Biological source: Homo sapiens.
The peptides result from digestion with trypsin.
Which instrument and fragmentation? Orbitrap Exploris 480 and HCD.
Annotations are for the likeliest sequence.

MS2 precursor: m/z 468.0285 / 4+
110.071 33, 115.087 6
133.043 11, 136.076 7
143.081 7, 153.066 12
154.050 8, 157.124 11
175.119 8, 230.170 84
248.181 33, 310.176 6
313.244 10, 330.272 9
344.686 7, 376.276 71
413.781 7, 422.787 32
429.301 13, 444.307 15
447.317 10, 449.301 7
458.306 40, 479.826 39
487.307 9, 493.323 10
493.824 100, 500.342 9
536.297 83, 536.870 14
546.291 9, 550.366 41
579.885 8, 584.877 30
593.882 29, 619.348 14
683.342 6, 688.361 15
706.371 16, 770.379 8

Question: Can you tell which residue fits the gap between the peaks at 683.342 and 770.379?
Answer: Observed 87.037, residue mass 87.032, matched to serine (S).

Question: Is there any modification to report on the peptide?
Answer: Yes. Modification(s): a TMT 6/10/11-plex tag on K2, a TMT 6/10/11-plex tag on K3, oxidation on M8, carbamidomethylation on C9 and a TMT 6/10/11-plex tag on K10.

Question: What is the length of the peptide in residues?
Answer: Number of residues: 10.

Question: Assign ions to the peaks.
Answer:
y1 +K(tmt): 376.276
y3 +M(ox)C(cam): 683.342
y4 +S: 770.379
b2 +EK(tmt): 487.307
b3²⁺ +K(tmt): 422.787
b4²⁺ +A: 458.306
b5²⁺ +A: 493.824
b6²⁺ +L: 550.366
b7²⁺ +S: 593.882
y3-CH4SO: 619.348
y4-CH4SO: 706.371
b3-H2O²⁺: 413.781
b4-H2O²⁺: 449.301
b7-H2O²⁺: 584.877
int AA-CO: 115.087
int AA: 143.081
int K(tmt)A: 429.301
int K(tmt)AA: 500.342
imm(C(cam)): 133.043
cleaved tag: 230.170

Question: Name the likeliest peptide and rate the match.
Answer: EK(tmt)K(tmt)AALSM(ox)C(cam)K(tmt)
Posterior probability: 0.99

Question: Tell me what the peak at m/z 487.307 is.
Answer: Ion: b2. m/z: 487.307. Corresponds to the first 2 residues (EK), charge 1+.

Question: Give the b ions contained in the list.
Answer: b2, b3, b4, b5, b6 and b7.

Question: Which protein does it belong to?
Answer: Prostaglandin-H2 D-isomerase (PTGDS, P41222), residues 57 to 66.

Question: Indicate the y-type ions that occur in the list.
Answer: y1, y3 and y4.